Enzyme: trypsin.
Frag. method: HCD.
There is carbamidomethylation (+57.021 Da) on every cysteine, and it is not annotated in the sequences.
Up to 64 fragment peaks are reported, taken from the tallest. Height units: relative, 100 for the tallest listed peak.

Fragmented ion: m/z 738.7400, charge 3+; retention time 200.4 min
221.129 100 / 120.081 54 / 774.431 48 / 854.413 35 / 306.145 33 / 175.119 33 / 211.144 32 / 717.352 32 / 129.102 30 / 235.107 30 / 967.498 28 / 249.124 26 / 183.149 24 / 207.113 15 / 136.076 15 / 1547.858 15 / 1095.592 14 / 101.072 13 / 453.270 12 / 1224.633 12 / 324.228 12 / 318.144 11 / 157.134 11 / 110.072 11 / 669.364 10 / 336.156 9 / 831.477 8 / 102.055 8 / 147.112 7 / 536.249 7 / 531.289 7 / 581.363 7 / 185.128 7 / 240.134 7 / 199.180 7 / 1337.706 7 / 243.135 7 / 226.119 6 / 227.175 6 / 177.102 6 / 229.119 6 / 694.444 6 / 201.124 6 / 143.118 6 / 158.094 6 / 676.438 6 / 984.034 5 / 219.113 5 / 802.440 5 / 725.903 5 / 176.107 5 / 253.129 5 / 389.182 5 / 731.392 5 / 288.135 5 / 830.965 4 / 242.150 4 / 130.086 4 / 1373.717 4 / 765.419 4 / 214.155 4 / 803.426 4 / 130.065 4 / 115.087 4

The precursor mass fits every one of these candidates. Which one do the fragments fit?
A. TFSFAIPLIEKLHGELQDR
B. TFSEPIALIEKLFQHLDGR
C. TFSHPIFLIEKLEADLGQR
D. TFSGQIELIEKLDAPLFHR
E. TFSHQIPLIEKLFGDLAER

Candidate A: TFSFAIPLIEKLHGELQDR. Series b and y, matched ions: 13 for A, 3 for B, 3 for C, 3 for D and 3 for E.

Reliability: 90%
Annotated peaks:
y(1): 175.119
y(4): 531.289
y(6): 717.352
y(7): 854.413
y(8): 967.498
y(9): 1095.592
y(10): 1224.633
y(11)²⁺: 669.364
y(12)²⁺: 725.903
y(13): 1547.858
y(13)²⁺: 774.431
b(2): 249.124
b(3): 336.156
y(1)-NH3: 158.094
y(13)-H2O²⁺: 765.419
b(3)-H2O: 318.144
b(5)-H2O: 536.249
a(2): 221.129
internal AI-CO: 157.134
internal IP-CO: 183.149
internal AI: 185.128
internal LI-CO: 199.180
internal FS-CO: 207.113
internal IP: 211.144
internal LQ-CO: 214.155
internal FA: 219.113
internal LI: 227.175
internal FS: 235.107
internal LQ: 242.150
internal IE: 243.135
internal SFA-H2O: 288.135
internal SFA: 306.145
internal IPL: 324.228
internal PLIE: 453.270
internal PLIEK: 581.363
immonium Q: 101.072
immonium E: 102.055
immonium H: 110.072
immonium F: 120.081